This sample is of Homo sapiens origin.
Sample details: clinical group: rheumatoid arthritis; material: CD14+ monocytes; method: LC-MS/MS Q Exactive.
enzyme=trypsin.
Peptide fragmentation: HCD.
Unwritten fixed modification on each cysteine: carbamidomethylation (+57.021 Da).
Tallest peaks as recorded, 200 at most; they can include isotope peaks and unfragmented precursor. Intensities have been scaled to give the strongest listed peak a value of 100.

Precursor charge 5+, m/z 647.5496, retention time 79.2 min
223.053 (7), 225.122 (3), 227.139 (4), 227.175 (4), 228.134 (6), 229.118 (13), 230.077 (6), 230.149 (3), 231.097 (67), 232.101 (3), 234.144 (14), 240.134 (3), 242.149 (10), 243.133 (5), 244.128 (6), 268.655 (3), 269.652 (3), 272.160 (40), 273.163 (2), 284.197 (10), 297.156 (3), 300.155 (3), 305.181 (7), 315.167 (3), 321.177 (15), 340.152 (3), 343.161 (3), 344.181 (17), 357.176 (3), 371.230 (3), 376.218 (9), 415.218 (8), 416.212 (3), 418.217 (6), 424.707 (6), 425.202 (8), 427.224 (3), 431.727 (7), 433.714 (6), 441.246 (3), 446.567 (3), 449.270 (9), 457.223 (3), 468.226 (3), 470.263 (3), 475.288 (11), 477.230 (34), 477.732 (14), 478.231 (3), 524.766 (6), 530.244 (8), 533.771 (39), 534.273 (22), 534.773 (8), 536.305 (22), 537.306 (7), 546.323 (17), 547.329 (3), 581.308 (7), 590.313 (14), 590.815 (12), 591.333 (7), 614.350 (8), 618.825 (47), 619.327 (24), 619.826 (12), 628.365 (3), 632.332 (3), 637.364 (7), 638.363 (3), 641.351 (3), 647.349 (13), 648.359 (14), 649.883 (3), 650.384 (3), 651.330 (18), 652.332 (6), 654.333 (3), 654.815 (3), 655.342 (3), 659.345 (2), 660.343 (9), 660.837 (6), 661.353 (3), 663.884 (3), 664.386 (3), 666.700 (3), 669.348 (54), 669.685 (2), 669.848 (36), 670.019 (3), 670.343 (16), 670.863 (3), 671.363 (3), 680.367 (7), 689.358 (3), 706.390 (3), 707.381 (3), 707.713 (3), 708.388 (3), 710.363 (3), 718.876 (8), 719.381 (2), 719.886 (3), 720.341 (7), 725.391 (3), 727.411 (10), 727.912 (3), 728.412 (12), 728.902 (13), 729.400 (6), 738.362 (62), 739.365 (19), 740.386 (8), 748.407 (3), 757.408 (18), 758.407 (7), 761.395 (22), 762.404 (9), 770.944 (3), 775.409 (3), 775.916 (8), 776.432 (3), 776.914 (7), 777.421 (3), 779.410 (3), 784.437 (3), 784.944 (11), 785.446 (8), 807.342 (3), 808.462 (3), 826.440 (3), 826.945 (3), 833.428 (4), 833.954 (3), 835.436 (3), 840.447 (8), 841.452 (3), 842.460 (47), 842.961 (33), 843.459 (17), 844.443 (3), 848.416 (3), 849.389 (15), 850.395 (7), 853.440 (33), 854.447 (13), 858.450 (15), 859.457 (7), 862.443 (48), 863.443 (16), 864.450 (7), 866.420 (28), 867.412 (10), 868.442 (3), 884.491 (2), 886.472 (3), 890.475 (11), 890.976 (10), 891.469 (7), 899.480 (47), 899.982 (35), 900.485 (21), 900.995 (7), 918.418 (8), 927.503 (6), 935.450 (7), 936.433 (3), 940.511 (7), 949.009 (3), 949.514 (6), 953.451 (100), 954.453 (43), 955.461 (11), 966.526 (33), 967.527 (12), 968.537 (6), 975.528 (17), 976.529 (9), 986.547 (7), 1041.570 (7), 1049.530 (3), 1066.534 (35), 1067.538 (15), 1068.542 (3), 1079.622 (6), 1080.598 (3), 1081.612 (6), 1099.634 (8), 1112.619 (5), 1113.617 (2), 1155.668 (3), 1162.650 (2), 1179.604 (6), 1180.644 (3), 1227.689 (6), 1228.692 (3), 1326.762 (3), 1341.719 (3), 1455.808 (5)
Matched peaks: EL-H2O internal (225.122), LL internal (227.175), QV internal (228.134), VE internal (229.118), DN internal (230.077), TK internal (230.149), b2 (231.097), b2+i (232.101), y2 (234.144), LQ internal (242.149), EL internal (243.133), DK internal (244.128), y5^2 (268.655), TGL internal (272.160), TGL internal+i (273.163), GLL internal (284.197), LAD internal (300.155), ADK internal (315.167), y3 (321.177), LDN internal (343.161), b3 (344.181), QVE internal (357.176), VTGL internal (371.230), b4 (415.218), LSQS internal (416.212), y8-H2O^2 (424.707), y8-NH3^2 (425.202), y8^2 (433.714), y13^3 (446.567), y4 (449.270), y9-H2O^2 (468.226), LQVE internal (470.263), y9^2 (477.230), y9^2+i (477.732), y9^2+2i (478.231), y10-H2O^2 (524.766), b5 (530.244), y10^2 (533.771), y10^2+i (534.273), y10^2+2i (534.773), y5 (536.305), y5+i (537.306), y11-H2O^2 (581.308), y11^2 (590.313), y11^2+i (590.815), b11^2 (614.350), y12^2 (618.825), y12^2+i (619.327), y12^2+2i (619.826), y6 (651.330), y6+i (652.332), y13-H2O^2 (660.343), b12^2 (663.884), b12^2+i (664.386), b18^3 (666.700), y13^2 (669.348), y13^2+i (669.848), y14-NH3^2 (710.363), y14^2 (718.876), y14^2+i (719.381), y14^2+2i (719.886), b13^2 (728.412), y7 (738.362), y7+i (739.365), b7-NH3 (740.386), b7 (757.408), b7+i (758.407), b14-NH3^2 (776.432), b14^2 (784.944), b14^2+i (785.446), y23^3 (826.440), b15-NH3^2 (833.954), b8-H2O (840.447), b8-H2O+i (841.452), b15^2 (842.460), b15^2+i (842.961), b15^2+2i (843.459), y8-H2O (848.416), y8-NH3 (849.389), y8-NH3+i (850.395), b8 (858.450), b8+i (859.457), y8 (866.420), b16-H2O^2 (890.475), b16-H2O^2+i (890.976), b16^2 (899.480), b16^2+i (899.982), b16^2+2i (900.485), b16^2+3i (900.995), y9-H2O (935.450), y9-NH3 (936.433), y26^3 (940.511), b17^2 (949.009), b17^2+i (949.514), y9 (953.451), y9+i (954.453), y9+2i (955.461), b9 (986.547), y10 (1066.534), y10+i (1067.538), y10+2i (1068.542), b10 (1099.634), b11 (1227.689), b11+i (1228.692), b12 (1326.762), b13 (1455.808)
Best match: TELADKVTKLQVELDNVTGLLSQSDSKSSK
P(correct): 0.99
PTMs: none
Protein: Myosin-9 (MYH9, P35579)